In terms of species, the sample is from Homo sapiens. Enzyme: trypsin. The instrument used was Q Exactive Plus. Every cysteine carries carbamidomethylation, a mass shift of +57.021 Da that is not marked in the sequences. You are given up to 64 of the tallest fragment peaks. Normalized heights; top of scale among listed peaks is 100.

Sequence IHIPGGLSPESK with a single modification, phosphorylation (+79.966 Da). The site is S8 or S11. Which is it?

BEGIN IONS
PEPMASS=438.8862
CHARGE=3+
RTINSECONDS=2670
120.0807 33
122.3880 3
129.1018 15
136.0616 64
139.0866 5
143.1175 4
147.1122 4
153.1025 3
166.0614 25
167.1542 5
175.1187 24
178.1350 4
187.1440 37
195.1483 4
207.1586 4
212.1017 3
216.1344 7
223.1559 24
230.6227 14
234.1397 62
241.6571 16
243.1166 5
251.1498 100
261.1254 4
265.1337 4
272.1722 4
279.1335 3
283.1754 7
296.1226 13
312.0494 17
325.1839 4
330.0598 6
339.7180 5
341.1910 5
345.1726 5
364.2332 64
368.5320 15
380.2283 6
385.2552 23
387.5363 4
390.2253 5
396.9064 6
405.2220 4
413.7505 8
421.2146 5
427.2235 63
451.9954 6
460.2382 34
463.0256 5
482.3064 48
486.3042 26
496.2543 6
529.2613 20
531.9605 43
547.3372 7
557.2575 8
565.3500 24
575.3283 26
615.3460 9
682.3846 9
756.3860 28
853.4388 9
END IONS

Site: S8. Peptide: IHIPGGLS[Phospho]PESK. When tested against y_4++ at 230.6227 and y_4 at 460.2382, the placement at S8 holds and the placement at S11 does not.

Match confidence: firm
Matched peaks: [(129.10, "y_1-H2O"), (147.11, "y_1"), (212.10, "int PGG"), (216.13, "y_2-H2O"), (223.16, "a_2"), (230.62, "y_4++"), (251.15, "b_2"), (265.13, "y_5-H3PO4++"), (325.18, "int IPGG"), (345.17, "y_3-H2O"), (364.23, "b_3"), (405.22, "int HIPG"), (427.22, "y_9-H3PO4++"), (460.24, "y_4"), (529.26, "y_5-H3PO4"), (547.34, "a_6"), (575.33, "b_6"), (756.39, "y_8-H3PO4"), (853.44, "y_9-H3PO4")]